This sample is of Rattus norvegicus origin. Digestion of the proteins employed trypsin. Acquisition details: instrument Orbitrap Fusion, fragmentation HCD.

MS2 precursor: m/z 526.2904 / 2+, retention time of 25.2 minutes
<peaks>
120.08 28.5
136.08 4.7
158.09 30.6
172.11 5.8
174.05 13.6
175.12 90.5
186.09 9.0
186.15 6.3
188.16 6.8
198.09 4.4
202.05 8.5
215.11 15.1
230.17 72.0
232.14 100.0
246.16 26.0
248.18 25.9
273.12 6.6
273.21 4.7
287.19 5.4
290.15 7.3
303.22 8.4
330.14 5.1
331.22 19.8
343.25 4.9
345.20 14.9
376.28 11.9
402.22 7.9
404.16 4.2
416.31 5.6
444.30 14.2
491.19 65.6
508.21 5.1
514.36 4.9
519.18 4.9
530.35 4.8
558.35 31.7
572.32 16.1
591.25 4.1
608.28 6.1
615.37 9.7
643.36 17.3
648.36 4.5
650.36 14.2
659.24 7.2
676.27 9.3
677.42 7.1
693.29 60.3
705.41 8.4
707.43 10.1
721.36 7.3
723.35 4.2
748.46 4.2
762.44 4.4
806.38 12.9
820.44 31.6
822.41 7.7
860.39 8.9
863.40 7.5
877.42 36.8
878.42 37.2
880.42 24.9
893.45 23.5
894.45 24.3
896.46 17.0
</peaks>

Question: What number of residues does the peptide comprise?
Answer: Length: 7 residues.

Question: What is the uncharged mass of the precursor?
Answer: 1050.566 Da, found by subtracting 1.00728 from the m/z and multiplying the difference by 2.

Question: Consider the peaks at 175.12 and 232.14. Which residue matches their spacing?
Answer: Gap: 57.02 | Match: glycine (G) | Residue mass: 57.02

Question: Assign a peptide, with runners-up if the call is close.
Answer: (tmt)-TLNFDGR - 99%

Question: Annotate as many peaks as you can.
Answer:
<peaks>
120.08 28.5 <immonium F>
136.08 4.7 <n/a>
158.09 30.6 <y1-NH3>
172.11 5.8 <n/a>
174.05 13.6 <n/a>
175.12 90.5 <y1>
186.09 9.0 <n/a>
186.15 6.3 <n/a>
188.16 6.8 <n/a>
198.09 4.4 <n/a>
202.05 8.5 <n/a>
215.11 15.1 <y2-NH3>
230.17 72.0 <cleaved tag>
232.14 100.0 <y2>
246.16 26.0 <n/a>
248.18 25.9 <n/a>
273.12 6.6 <n/a>
273.21 4.7 <n/a>
287.19 5.4 <n/a>
290.15 7.3 <n/a>
303.22 8.4 <a1>
330.14 5.1 <y3-NH3>
331.22 19.8 <b1>
343.25 4.9 <n/a>
345.20 14.9 <n/a>
376.28 11.9 <n/a>
402.22 7.9 <n/a>
404.16 4.2 <n/a>
416.31 5.6 <a2>
444.30 14.2 <b2>
491.19 65.6 <n/a>
508.21 5.1 <n/a>
514.36 4.9 <n/a>
519.18 4.9 <n/a>
530.35 4.8 <a3>
558.35 31.7 <b3>
572.32 16.1 <n/a>
591.25 4.1 <y5-NH3>
608.28 6.1 <y5>
615.37 9.7 <n/a>
643.36 17.3 <n/a>
648.36 4.5 <n/a>
650.36 14.2 <n/a>
659.24 7.2 <n/a>
676.27 9.3 <n/a>
677.42 7.1 <a4>
693.29 60.3 <n/a>
705.41 8.4 <b4>
707.43 10.1 <n/a>
721.36 7.3 <y6>
723.35 4.2 <n/a>
748.46 4.2 <n/a>
762.44 4.4 <n/a>
806.38 12.9 <n/a>
820.44 31.6 <b5>
822.41 7.7 <n/a>
860.39 8.9 <n/a>
863.40 7.5 <n/a>
877.42 36.8 <n/a>
878.42 37.2 <n/a>
880.42 24.9 <n/a>
893.45 23.5 <n/a>
894.45 24.3 <n/a>
896.46 17.0 <n/a>
</peaks>

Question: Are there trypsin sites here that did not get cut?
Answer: No, none.

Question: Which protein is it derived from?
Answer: Leucine rich repeat and Ig domain containing 3 (Lingo3, A0ABK0LAU1), residues 598 to 604.